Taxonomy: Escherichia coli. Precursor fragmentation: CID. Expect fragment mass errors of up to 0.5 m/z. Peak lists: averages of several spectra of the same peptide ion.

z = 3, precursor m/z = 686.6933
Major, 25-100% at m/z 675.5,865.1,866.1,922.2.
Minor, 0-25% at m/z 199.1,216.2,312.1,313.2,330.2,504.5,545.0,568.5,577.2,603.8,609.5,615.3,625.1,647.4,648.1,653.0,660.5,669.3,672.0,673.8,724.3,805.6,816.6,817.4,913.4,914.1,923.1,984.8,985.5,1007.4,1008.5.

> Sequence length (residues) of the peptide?
A total of 19 residues.

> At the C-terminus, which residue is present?
Lysine (K).

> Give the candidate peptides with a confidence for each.
#1 TNNPPSAQIKPGEYGFPLK (prob. 99%)

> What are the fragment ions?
[(216.2, "b2"), (568.5, "y10^2+"), (577.2, "y16^3+"), (615.3, "y17^3+"), (816.6, "y15^2+"), (865.1, "y16^2+"), (922.2, "y17^2+"), (1007.4, "y9"), (1008.5, "y9 isotope")]

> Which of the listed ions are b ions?
b2.

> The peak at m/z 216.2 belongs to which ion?
m/z 216.2, ion b2, the first 2 residues (TN), charge 1+.